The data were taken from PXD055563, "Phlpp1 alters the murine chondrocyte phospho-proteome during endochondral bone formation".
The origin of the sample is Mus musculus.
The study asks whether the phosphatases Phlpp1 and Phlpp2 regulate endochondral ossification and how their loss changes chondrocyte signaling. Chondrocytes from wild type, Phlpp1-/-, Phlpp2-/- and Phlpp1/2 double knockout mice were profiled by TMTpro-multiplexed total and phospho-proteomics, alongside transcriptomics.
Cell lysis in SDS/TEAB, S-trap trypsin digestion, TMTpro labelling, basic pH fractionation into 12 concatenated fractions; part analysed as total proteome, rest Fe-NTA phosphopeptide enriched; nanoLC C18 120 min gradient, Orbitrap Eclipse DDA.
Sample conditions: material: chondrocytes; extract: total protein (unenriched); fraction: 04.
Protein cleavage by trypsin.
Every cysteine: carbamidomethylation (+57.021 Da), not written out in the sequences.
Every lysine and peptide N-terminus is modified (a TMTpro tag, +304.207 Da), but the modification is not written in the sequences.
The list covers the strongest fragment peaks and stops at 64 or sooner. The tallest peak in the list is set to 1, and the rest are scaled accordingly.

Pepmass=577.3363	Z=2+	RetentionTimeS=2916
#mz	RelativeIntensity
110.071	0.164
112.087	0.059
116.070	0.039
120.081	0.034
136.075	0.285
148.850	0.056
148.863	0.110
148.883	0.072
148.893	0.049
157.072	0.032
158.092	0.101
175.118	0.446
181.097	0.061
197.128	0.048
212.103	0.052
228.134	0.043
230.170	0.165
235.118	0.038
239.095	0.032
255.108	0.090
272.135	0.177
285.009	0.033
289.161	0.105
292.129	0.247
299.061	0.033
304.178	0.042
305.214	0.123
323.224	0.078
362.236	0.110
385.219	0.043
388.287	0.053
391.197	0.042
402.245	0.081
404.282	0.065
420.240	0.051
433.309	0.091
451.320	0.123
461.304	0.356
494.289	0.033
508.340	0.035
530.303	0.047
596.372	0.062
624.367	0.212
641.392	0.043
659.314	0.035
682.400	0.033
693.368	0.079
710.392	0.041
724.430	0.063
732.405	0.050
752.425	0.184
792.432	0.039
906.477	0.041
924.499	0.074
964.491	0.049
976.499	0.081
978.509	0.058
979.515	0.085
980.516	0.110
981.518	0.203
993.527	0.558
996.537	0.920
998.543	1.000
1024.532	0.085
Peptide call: GVYQINR
Confidence: 0.99
Molecular formula: C45[13C]7H85N13[15N]2O14
Bond coverage: 6 of 6
Protein match: Echinoderm microtubule-associated protein-like 4 (Eml4, Q3UMY5)
Position in protein: 508-514
Protein's organism: Mus musculus
Measured neutral mass: 1152.658 Da
Fragment ions: 175.118 is y1; 289.161 is y2; 402.245 is y3; 530.303 is y4; 693.368 is y5; 792.432 is y6; 362.236 is b1; 461.304 is b2; 624.367 is b3; 752.425 is b4; 158.092 is y1-17; 272.135 is y2-17; 385.219 is y3-17; 433.309 is a2; 596.372 is a3; 724.430 is a4; 391.197 is internal-VYQ; 112.087 is R-17 immonium; 136.075 is Y immonium; 305.214 is intact tag